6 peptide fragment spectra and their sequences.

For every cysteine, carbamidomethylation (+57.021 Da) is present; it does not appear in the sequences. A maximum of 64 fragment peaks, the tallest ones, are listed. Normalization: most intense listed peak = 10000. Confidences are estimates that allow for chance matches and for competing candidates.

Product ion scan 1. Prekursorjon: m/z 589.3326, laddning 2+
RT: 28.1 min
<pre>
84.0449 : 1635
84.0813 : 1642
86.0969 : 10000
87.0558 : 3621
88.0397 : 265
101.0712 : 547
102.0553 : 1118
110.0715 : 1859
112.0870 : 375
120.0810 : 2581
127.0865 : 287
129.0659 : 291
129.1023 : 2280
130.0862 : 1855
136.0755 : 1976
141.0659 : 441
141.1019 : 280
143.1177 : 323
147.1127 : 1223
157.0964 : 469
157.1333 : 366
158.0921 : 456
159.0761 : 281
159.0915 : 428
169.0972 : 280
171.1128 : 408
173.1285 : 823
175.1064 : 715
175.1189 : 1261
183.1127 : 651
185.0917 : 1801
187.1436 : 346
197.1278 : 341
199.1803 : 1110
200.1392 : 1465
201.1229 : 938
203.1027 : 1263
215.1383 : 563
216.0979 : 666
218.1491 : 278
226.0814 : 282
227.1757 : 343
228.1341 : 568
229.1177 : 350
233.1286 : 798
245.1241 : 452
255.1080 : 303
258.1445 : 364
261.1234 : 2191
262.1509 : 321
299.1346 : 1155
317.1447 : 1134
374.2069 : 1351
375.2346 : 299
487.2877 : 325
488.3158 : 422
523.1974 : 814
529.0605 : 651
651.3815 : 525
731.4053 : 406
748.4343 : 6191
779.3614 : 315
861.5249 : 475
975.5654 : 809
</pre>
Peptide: TTNIPYIISR
Confidence: 0.99
What each peak is:
<pre>
84.0449 : 1635 "n/a"
84.0813 : 1642 "n/a"
86.0969 : 10000 "imm(L/I)"
87.0558 : 3621 "imm(N)"
88.0397 : 265 "n/a"
101.0712 : 547 "n/a"
102.0553 : 1118 "n/a"
110.0715 : 1859 "n/a"
112.0870 : 375 "imm(R-NH3)"
120.0810 : 2581 "n/a"
127.0865 : 287 "n/a"
129.0659 : 291 "n/a"
129.1023 : 2280 "n/a"
130.0862 : 1855 "n/a"
136.0755 : 1976 "imm(Y)"
141.0659 : 441 "n/a"
141.1019 : 280 "n/a"
143.1177 : 323 "n/a"
147.1127 : 1223 "n/a"
157.0964 : 469 "n/a"
157.1333 : 366 "n/a"
158.0921 : 456 "y1-NH3"
159.0761 : 281 "n/a"
159.0915 : 428 "n/a"
169.0972 : 280 "n/a"
171.1128 : 408 "n/a"
173.1285 : 823 "internal IS-CO"
175.1064 : 715 "a2"
175.1189 : 1261 "y1"
183.1127 : 651 "internal IS-H2O"
185.0917 : 1801 "b2-H2O"
187.1436 : 346 "n/a"
197.1278 : 341 "n/a"
199.1803 : 1110 "internal II-CO"
200.1392 : 1465 "internal NI-CO"
201.1229 : 938 "internal IS"
203.1027 : 1263 "b2"
215.1383 : 563 "n/a"
216.0979 : 666 "internal TN"
218.1491 : 278 "n/a"
226.0814 : 282 "n/a"
227.1757 : 343 "internal II"
228.1341 : 568 "internal NI"
229.1177 : 350 "n/a"
233.1286 : 798 "internal PY-CO"
245.1241 : 452 "y2-NH3"
255.1080 : 303 "n/a"
258.1445 : 364 "n/a"
261.1234 : 2191 "internal PY"
262.1509 : 321 "y2"
299.1346 : 1155 "b3-H2O"
317.1447 : 1134 "b3"
374.2069 : 1351 "internal IPY"
375.2346 : 299 "y3"
487.2877 : 325 "internal IPYI"
488.3158 : 422 "y4"
523.1974 : 814 "n/a"
529.0605 : 651 "n/a"
651.3815 : 525 "y5"
731.4053 : 406 "y6-NH3"
748.4343 : 6191 "y6"
779.3614 : 315 "n/a"
861.5249 : 475 "y7"
975.5654 : 809 "y8"
</pre>

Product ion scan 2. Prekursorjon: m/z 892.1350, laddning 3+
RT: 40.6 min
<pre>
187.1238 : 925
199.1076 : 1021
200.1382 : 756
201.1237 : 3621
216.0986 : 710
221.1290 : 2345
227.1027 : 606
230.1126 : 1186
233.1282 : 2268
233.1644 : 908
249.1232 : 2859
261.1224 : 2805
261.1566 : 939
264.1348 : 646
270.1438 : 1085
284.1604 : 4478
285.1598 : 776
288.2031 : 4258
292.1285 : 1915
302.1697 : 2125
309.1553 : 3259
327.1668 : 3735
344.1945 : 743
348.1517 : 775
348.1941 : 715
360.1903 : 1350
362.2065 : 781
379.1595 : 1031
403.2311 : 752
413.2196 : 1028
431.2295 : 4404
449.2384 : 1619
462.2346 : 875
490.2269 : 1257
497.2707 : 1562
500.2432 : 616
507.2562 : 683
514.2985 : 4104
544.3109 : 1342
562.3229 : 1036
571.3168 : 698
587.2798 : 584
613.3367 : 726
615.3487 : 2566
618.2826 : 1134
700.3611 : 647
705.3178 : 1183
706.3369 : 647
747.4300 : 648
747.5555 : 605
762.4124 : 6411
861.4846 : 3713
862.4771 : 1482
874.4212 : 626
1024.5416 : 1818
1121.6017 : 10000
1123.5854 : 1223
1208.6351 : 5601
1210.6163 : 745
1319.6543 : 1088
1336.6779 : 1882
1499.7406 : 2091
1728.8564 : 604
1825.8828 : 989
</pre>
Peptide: SITFISSIPTQYQSPYVFTPEIR
Confidence: 0.99
What each peak is:
<pre>
187.1238 : 925 "n/a"
199.1076 : 1021 "internal PT"
200.1382 : 756 "n/a"
201.1237 : 3621 "b2"
216.0986 : 710 "internal QS"
221.1290 : 2345 "internal TF-CO"
227.1027 : 606 "internal PE"
230.1126 : 1186 "internal TQ"
233.1282 : 2268 "internal PY-CO"
233.1644 : 908 "n/a"
249.1232 : 2859 "internal TF"
261.1224 : 2805 "internal PY"
261.1566 : 939 "n/a"
264.1348 : 646 "internal QY-CO"
270.1438 : 1085 "n/a"
284.1604 : 4478 "b3-H2O"
285.1598 : 776 "n/a"
288.2031 : 4258 "y2"
292.1285 : 1915 "internal QY"
302.1697 : 2125 "b3"
309.1553 : 3259 "internal PTQ-H2O"
327.1668 : 3735 "internal PTQ"
344.1945 : 743 "internal ITF-H2O"
348.1517 : 775 "n/a"
348.1941 : 715 "internal FIS"
360.1903 : 1350 "internal PYV"
362.2065 : 781 "internal ITF"
379.1595 : 1031 "internal YQS"
403.2311 : 752 "n/a"
413.2196 : 1028 "n/a"
431.2295 : 4404 "b4-H2O"
449.2384 : 1619 "b4"
462.2346 : 875 "n/a"
490.2269 : 1257 "internal PTQY"
497.2707 : 1562 "y4-NH3"
500.2432 : 616 "n/a"
507.2562 : 683 "internal PYVF"
514.2985 : 4104 "y4"
544.3109 : 1342 "b5-H2O"
562.3229 : 1036 "b5"
571.3168 : 698 "n/a"
587.2798 : 584 "n/a"
613.3367 : 726 "n/a"
615.3487 : 2566 "y5"
618.2826 : 1134 "n/a"
700.3611 : 647 "n/a"
705.3178 : 1183 "internal PTQYQS"
706.3369 : 647 "n/a"
747.4300 : 648 "n/a"
747.5555 : 605 "n/a"
762.4124 : 6411 "y6"
861.4846 : 3713 "y7"
862.4771 : 1482 "n/a"
874.4212 : 626 "n/a"
1024.5416 : 1818 "y8"
1121.6017 : 10000 "y9"
1123.5854 : 1223 "n/a"
1208.6351 : 5601 "y10"
1210.6163 : 745 "n/a"
1319.6543 : 1088 "y11-NH3"
1336.6779 : 1882 "y11"
1499.7406 : 2091 "y12"
1728.8564 : 604 "y14"
1825.8828 : 989 "y15"
</pre>

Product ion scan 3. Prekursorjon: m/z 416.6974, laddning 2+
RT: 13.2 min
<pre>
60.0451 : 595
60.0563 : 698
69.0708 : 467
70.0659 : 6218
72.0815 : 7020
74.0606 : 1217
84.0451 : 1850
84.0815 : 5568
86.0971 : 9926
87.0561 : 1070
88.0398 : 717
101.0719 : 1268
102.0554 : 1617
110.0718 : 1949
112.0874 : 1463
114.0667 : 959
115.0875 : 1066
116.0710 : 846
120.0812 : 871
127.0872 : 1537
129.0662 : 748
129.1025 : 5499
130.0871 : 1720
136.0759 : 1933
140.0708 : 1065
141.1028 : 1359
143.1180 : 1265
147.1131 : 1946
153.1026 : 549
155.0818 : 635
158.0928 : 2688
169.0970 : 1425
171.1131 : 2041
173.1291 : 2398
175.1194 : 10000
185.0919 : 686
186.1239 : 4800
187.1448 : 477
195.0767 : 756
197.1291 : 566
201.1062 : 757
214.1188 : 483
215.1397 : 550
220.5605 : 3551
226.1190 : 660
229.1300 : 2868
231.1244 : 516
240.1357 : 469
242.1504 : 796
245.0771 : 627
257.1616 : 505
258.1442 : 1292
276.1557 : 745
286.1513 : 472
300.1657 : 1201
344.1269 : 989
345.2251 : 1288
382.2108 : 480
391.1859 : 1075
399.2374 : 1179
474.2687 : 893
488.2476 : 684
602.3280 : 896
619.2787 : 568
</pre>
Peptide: NVPMDEK
Confidence: 0.90
What each peak is:
<pre>
60.0451 : 595 "n/a"
60.0563 : 698 "n/a"
69.0708 : 467 "n/a"
70.0659 : 6218 "imm(P)"
72.0815 : 7020 "imm(V)"
74.0606 : 1217 "n/a"
84.0451 : 1850 "imm(E-H2O)"
84.0815 : 5568 "imm(K-NH3)"
86.0971 : 9926 "n/a"
87.0561 : 1070 "a1"
88.0398 : 717 "imm(D)"
101.0719 : 1268 "n/a"
102.0554 : 1617 "imm(E)"
110.0718 : 1949 "n/a"
112.0874 : 1463 "n/a"
114.0667 : 959 "n/a"
115.0875 : 1066 "n/a"
116.0710 : 846 "n/a"
120.0812 : 871 "n/a"
127.0872 : 1537 "n/a"
129.0662 : 748 "n/a"
129.1025 : 5499 "y1-H2O"
130.0871 : 1720 "y1-NH3"
136.0759 : 1933 "n/a"
140.0708 : 1065 "n/a"
141.1028 : 1359 "n/a"
143.1180 : 1265 "n/a"
147.1131 : 1946 "y1"
153.1026 : 549 "n/a"
155.0818 : 635 "n/a"
158.0928 : 2688 "n/a"
169.0970 : 1425 "n/a"
171.1131 : 2041 "n/a"
173.1291 : 2398 "n/a"
175.1194 : 10000 "n/a"
185.0919 : 686 "n/a"
186.1239 : 4800 "a2"
187.1448 : 477 "n/a"
195.0767 : 756 "n/a"
197.1291 : 566 "n/a"
201.1062 : 757 "n/a"
214.1188 : 483 "b2"
215.1397 : 550 "n/a"
220.5605 : 3551 "n/a"
226.1190 : 660 "n/a"
229.1300 : 2868 "n/a"
231.1244 : 516 "n/a"
240.1357 : 469 "n/a"
242.1504 : 796 "n/a"
245.0771 : 627 "n/a"
257.1616 : 505 "n/a"
258.1442 : 1292 "y2-H2O"
276.1557 : 745 "y2"
286.1513 : 472 "n/a"
300.1657 : 1201 "n/a"
344.1269 : 989 "internal PMD"
345.2251 : 1288 "n/a"
382.2108 : 480 "n/a"
391.1859 : 1075 "y3"
399.2374 : 1179 "n/a"
474.2687 : 893 "n/a"
488.2476 : 684 "n/a"
602.3280 : 896 "n/a"
619.2787 : 568 "y5"
</pre>

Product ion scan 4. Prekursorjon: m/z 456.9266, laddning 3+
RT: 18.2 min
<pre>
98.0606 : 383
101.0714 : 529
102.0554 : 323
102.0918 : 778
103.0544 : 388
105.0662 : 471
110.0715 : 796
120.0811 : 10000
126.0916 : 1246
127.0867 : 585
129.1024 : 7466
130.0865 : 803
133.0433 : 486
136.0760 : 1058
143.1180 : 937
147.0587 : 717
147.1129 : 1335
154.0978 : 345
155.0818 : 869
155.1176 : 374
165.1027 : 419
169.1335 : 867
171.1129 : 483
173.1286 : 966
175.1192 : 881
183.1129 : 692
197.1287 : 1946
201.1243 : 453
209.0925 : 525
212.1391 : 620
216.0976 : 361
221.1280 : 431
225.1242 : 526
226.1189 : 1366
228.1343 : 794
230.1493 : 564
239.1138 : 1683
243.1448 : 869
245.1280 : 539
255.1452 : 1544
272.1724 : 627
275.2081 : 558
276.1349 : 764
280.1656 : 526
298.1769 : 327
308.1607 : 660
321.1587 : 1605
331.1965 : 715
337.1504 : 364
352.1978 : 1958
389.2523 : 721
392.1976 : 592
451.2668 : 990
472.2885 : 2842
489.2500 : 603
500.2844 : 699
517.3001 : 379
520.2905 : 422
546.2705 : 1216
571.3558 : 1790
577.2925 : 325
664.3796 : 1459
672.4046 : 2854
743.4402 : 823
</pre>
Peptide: TKLNTFFQNKK
Confidence: 0.99
What each peak is:
<pre>
98.0606 : 383 "n/a"
101.0714 : 529 "imm(Q)"
102.0554 : 323 "n/a"
102.0918 : 778 "n/a"
103.0544 : 388 "n/a"
105.0662 : 471 "n/a"
110.0715 : 796 "n/a"
120.0811 : 10000 "imm(F)"
126.0916 : 1246 "n/a"
127.0867 : 585 "n/a"
129.1024 : 7466 "y1-H2O"
130.0865 : 803 "y1-NH3"
133.0433 : 486 "n/a"
136.0760 : 1058 "n/a"
143.1180 : 937 "n/a"
147.0587 : 717 "n/a"
147.1129 : 1335 "y1"
154.0978 : 345 "n/a"
155.0818 : 869 "n/a"
155.1176 : 374 "n/a"
165.1027 : 419 "n/a"
169.1335 : 867 "n/a"
171.1129 : 483 "n/a"
173.1286 : 966 "n/a"
175.1192 : 881 "n/a"
183.1129 : 692 "n/a"
197.1287 : 1946 "n/a"
201.1243 : 453 "n/a"
209.0925 : 525 "n/a"
212.1391 : 620 "b2-H2O"
216.0976 : 361 "n/a"
221.1280 : 431 "n/a"
225.1242 : 526 "n/a"
226.1189 : 1366 "n/a"
228.1343 : 794 "n/a"
230.1493 : 564 "b2"
239.1138 : 1683 "n/a"
243.1448 : 869 "n/a"
245.1280 : 539 "n/a"
255.1452 : 1544 "n/a"
272.1724 : 627 "n/a"
275.2081 : 558 "y2"
276.1349 : 764 "n/a"
280.1656 : 526 "n/a"
298.1769 : 327 "n/a"
308.1607 : 660 "n/a"
321.1587 : 1605 "n/a"
331.1965 : 715 "n/a"
337.1504 : 364 "n/a"
352.1978 : 1958 "n/a"
389.2523 : 721 "y3"
392.1976 : 592 "n/a"
451.2668 : 990 "n/a"
472.2885 : 2842 "n/a"
489.2500 : 603 "n/a"
500.2844 : 699 "y4-NH3"
517.3001 : 379 "y4"
520.2905 : 422 "n/a"
546.2705 : 1216 "n/a"
571.3558 : 1790 "n/a"
577.2925 : 325 "n/a"
664.3796 : 1459 "y5"
672.4046 : 2854 "n/a"
743.4402 : 823 "n/a"
</pre>

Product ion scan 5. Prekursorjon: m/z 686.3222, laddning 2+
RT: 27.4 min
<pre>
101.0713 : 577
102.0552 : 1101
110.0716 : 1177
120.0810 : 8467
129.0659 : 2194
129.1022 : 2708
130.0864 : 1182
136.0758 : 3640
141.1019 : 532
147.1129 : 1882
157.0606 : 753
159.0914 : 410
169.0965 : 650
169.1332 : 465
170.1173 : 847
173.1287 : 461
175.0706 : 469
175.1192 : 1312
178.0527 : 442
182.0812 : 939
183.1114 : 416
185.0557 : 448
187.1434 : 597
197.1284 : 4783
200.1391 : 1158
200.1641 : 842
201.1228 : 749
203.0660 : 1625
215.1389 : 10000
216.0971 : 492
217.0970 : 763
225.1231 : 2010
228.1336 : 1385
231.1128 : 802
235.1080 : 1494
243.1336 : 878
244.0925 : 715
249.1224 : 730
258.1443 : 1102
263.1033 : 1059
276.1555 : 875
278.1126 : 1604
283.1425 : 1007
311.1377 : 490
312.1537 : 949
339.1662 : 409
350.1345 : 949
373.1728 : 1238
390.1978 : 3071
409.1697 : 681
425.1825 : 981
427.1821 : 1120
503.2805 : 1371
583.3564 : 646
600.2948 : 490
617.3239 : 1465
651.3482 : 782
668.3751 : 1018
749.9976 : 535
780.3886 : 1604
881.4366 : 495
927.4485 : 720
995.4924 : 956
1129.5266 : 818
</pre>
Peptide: EISDFYNINEK
Confidence: 0.99
What each peak is:
<pre>
101.0713 : 577 "n/a"
102.0552 : 1101 "a1"
110.0716 : 1177 "n/a"
120.0810 : 8467 "imm(F)"
129.0659 : 2194 "n/a"
129.1022 : 2708 "y1-H2O"
130.0864 : 1182 "y1-NH3"
136.0758 : 3640 "imm(Y)"
141.1019 : 532 "n/a"
147.1129 : 1882 "y1"
157.0606 : 753 "n/a"
159.0914 : 410 "n/a"
169.0965 : 650 "n/a"
169.1332 : 465 "n/a"
170.1173 : 847 "n/a"
173.1287 : 461 "internal IS-CO"
175.0706 : 469 "internal SD-CO"
175.1192 : 1312 "n/a"
178.0527 : 442 "n/a"
182.0812 : 939 "n/a"
183.1114 : 416 "internal IS-H2O"
185.0557 : 448 "internal SD-H2O"
187.1434 : 597 "n/a"
197.1284 : 4783 "n/a"
200.1391 : 1158 "internal NI-CO"
200.1641 : 842 "n/a"
201.1228 : 749 "internal IS"
203.0660 : 1625 "internal SD"
215.1389 : 10000 "a2"
216.0971 : 492 "internal NE-CO"
217.0970 : 763 "n/a"
225.1231 : 2010 "b2-H2O"
228.1336 : 1385 "internal NI"
231.1128 : 802 "n/a"
235.1080 : 1494 "internal DF-CO"
243.1336 : 878 "b2"
244.0925 : 715 "internal NE"
249.1224 : 730 "n/a"
258.1443 : 1102 "y2-H2O"
263.1033 : 1059 "internal DF"
276.1555 : 875 "y2"
278.1126 : 1604 "internal YN"
283.1425 : 1007 "internal FY-CO"
311.1377 : 490 "internal FY"
312.1537 : 949 "b3-H2O"
339.1662 : 409 "n/a"
350.1345 : 949 "internal SDF"
373.1728 : 1238 "y3-NH3"
390.1978 : 3071 "y3"
409.1697 : 681 "n/a"
425.1825 : 981 "internal FYN"
427.1821 : 1120 "b4-H2O"
503.2805 : 1371 "y4"
583.3564 : 646 "n/a"
600.2948 : 490 "y5-NH3"
617.3239 : 1465 "y5"
651.3482 : 782 "n/a"
668.3751 : 1018 "n/a"
749.9976 : 535 "n/a"
780.3886 : 1604 "y6"
881.4366 : 495 "n/a"
927.4485 : 720 "y7"
995.4924 : 956 "n/a"
1129.5266 : 818 "y9"
</pre>

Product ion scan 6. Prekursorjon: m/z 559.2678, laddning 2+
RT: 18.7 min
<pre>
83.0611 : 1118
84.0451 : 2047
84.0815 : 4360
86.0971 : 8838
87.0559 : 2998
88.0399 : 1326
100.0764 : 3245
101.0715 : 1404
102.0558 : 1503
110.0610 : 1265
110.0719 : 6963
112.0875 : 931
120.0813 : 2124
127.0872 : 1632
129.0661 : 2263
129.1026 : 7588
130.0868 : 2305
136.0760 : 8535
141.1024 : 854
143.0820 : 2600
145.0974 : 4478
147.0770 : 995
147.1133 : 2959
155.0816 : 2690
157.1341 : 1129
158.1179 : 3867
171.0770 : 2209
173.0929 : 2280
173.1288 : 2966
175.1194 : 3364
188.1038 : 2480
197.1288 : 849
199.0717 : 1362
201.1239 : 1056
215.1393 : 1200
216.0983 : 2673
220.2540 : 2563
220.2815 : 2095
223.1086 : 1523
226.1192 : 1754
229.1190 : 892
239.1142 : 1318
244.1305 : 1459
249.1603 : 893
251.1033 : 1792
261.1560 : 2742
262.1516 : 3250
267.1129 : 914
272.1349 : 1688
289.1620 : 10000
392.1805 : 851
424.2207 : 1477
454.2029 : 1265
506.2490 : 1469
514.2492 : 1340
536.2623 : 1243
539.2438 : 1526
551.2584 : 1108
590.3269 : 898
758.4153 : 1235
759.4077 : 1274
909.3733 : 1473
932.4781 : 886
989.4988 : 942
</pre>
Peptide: NTSYIDYNK
Confidence: 0.90
What each peak is:
<pre>
83.0611 : 1118 "n/a"
84.0451 : 2047 "n/a"
84.0815 : 4360 "imm(K-NH3)"
86.0971 : 8838 "imm(L/I)"
87.0559 : 2998 "a1"
88.0399 : 1326 "imm(D)"
100.0764 : 3245 "n/a"
101.0715 : 1404 "n/a"
102.0558 : 1503 "n/a"
110.0610 : 1265 "n/a"
110.0719 : 6963 "n/a"
112.0875 : 931 "n/a"
120.0813 : 2124 "n/a"
127.0872 : 1632 "n/a"
129.0661 : 2263 "n/a"
129.1026 : 7588 "y1-H2O"
130.0868 : 2305 "y1-NH3"
136.0760 : 8535 "imm(Y)"
141.1024 : 854 "n/a"
143.0820 : 2600 "n/a"
145.0974 : 4478 "n/a"
147.0770 : 995 "n/a"
147.1133 : 2959 "y1"
155.0816 : 2690 "n/a"
157.1341 : 1129 "n/a"
158.1179 : 3867 "n/a"
171.0770 : 2209 "n/a"
173.0929 : 2280 "n/a"
173.1288 : 2966 "n/a"
175.1194 : 3364 "n/a"
188.1038 : 2480 "a2"
197.1288 : 849 "n/a"
199.0717 : 1362 "b2-NH3"
201.1239 : 1056 "n/a"
215.1393 : 1200 "n/a"
216.0983 : 2673 "b2"
220.2540 : 2563 "n/a"
220.2815 : 2095 "n/a"
223.1086 : 1523 "n/a"
226.1192 : 1754 "n/a"
229.1190 : 892 "n/a"
239.1142 : 1318 "n/a"
244.1305 : 1459 "y2-NH3"
249.1603 : 893 "n/a"
251.1033 : 1792 "n/a"
261.1560 : 2742 "y2"
262.1516 : 3250 "n/a"
267.1129 : 914 "n/a"
272.1349 : 1688 "n/a"
289.1620 : 10000 "n/a"
392.1805 : 851 "internal YID"
424.2207 : 1477 "y3"
454.2029 : 1265 "n/a"
506.2490 : 1469 "n/a"
514.2492 : 1340 "n/a"
536.2623 : 1243 "n/a"
539.2438 : 1526 "y4"
551.2584 : 1108 "n/a"
590.3269 : 898 "n/a"
758.4153 : 1235 "n/a"
759.4077 : 1274 "n/a"
909.3733 : 1473 "n/a"
932.4781 : 886 "n/a"
989.4988 : 942 "n/a"
</pre>

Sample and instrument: This sample is of Plasmodium falciparum 3D7 origin. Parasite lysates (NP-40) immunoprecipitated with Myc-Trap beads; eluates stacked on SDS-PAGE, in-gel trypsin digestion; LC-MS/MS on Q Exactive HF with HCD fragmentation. Experimental condition: genotype: episomal PfRbx1-myc expression; treatment: Myc-Trap immunoprecipitation; extract: anti-Myc immunoprecipitate eluate. Digestion enzyme: trypsin. Instrument = Q Exactive HF; fragmentation = HCD.